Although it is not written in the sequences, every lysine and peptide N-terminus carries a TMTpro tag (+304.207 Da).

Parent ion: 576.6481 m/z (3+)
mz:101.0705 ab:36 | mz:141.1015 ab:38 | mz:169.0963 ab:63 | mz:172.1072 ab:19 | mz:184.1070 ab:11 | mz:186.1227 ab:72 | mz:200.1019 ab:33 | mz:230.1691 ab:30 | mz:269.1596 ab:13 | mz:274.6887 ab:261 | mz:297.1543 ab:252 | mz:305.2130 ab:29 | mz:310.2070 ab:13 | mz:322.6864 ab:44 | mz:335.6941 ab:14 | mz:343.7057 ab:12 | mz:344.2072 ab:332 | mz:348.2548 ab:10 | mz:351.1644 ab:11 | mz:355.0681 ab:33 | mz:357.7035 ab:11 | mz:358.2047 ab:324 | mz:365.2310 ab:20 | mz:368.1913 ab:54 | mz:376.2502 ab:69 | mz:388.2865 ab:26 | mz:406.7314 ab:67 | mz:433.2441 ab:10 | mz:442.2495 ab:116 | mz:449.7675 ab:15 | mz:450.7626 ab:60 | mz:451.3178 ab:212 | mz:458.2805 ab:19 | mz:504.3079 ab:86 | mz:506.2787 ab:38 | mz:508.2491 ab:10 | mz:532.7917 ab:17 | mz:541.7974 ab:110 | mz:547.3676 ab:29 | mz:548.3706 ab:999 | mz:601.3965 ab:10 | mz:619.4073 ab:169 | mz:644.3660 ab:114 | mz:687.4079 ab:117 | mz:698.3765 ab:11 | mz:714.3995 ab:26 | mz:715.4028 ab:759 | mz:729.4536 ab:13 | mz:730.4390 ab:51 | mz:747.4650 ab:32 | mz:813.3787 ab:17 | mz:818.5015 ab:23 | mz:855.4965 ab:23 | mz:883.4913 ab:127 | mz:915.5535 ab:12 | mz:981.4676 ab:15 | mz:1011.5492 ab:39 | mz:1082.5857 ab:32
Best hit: AQAS[Phospho]APAQAPK (confidence 95%)
Explained intensity: 70%
Backbone bonds with an ion: 8 of 10
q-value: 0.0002
Residues the ladder does not order: A3-A5
Fragment matches: imm. Q at 101.0705, internal AP-CO at 141.1015, internal AP at 169.0963, internal QA-CO at 172.1072, internal QA at 200.1019, y2^2 at 274.6887, internal PAQ at 297.1543, cleaved tag at 305.2130, y3^2 at 310.2070, a1 at 348.2548, internal APAQ at 368.1913, b1 at 376.2502, y6-NH3^2 at 449.7675, y1 at 451.3178, y6^2 at 458.2805, b2 at 504.3079, y2 at 548.3706, y3-H2O at 601.3965, y3 at 619.4073, b4-H3PO4 at 644.3660, b5-H3PO4 at 715.4028, y4-H2O at 729.4536, y4-NH3 at 730.4390, y4 at 747.4650, b5 at 813.3787, y5 at 818.5015, b7-H3PO4 at 883.4913, y6 at 915.5535, b7 at 981.4676, b8-H3PO4 at 1011.5492, b9-H3PO4 at 1082.5857

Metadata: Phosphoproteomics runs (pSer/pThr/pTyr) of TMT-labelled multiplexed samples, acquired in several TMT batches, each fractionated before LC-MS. Recorded for this sample: fraction: 5. For digestion, trypsin was used. Ions fragmented via HCD.